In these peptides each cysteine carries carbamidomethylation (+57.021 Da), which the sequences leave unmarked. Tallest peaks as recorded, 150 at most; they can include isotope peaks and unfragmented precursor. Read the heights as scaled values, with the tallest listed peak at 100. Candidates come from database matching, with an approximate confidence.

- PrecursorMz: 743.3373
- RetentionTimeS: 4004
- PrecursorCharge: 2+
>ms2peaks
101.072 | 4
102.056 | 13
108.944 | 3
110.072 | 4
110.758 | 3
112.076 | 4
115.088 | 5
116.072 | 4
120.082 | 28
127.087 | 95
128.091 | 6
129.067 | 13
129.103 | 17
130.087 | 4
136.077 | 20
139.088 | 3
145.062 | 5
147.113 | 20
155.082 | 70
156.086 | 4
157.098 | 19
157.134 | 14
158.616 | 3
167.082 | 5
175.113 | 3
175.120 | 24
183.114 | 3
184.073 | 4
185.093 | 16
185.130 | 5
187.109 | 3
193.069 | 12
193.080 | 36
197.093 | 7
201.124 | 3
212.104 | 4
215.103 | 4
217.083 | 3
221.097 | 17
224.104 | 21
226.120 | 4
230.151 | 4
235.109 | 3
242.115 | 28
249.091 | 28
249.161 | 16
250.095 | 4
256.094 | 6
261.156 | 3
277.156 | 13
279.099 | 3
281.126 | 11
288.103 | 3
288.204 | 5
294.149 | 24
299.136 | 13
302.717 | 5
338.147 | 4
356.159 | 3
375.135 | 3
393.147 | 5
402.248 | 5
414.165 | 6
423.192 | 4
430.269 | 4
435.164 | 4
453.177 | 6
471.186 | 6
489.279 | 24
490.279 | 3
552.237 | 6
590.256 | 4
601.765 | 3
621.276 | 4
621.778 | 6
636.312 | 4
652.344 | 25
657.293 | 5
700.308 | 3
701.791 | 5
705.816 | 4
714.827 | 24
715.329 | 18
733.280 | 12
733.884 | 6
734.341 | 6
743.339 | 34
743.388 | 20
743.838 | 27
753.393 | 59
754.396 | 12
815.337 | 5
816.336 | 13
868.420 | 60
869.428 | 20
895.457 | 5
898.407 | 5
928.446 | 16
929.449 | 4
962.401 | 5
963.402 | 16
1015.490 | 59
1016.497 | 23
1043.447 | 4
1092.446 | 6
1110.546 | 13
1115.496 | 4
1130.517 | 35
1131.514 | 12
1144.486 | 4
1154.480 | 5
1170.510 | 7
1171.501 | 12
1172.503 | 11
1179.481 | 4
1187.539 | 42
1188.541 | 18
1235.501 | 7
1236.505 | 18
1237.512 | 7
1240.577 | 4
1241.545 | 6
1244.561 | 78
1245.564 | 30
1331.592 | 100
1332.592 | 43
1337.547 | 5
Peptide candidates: {"GPSGGDFDTYSNIR": "99%"}
Modifications: none
Monoisotopic mass: 1484.6532 Da
Matched intensity: 67%
Bonds covered: 13 of 13
Protein match: Mucin-5B (MUC5B, Q9HC84)
Observed mass: 1484.660 Da
Order not fixed by the main ion series: none
Identified fragments: 120.082 imm. F | 127.087 a2 | 128.091 a2 iso1 | 136.077 imm. Y | 145.062 internal SG | 155.082 b2 | 156.086 b2 iso1 | 157.098 internal PS-CO | 167.082 internal PS-H2O | 175.120 y1 | 185.093 internal PS | 217.083 internal DT | 224.104 b3-H2O | 242.115 b3 | 281.126 b4-H2O | 288.204 y2 | 299.136 b4 | 338.147 b5-H2O | 356.159 b5 | 402.248 y3 | 414.165 internal PSGGD | 453.177 b6-H2O | 471.186 b6 | 489.279 y4 | 490.279 y4 iso1 | 652.344 y5 | 657.293 y12-H2O²⁺ | 705.816 y13-H2O²⁺ | 714.827 y13²⁺ | 715.329 y13²⁺ iso1 | 733.280 b8 | 743.339 precursor²⁺ | 743.838 precursor²⁺ iso1 | 753.393 y6 | 754.396 y6 iso1 | 868.420 y7 | 869.428 y7 iso1 | 1015.490 y8 | 1016.497 y8 iso1 | 1130.517 y9 | 1131.514 y9 iso1 | 1170.510 y10-NH3 | 1187.539 y10 | 1188.541 y10 iso1 | 1244.561 y11 | 1245.564 y11 iso1 | 1331.592 y12 | 1332.592 y12 iso1

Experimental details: Sample species: Homo sapiens. Precursors were fragmented using HCD.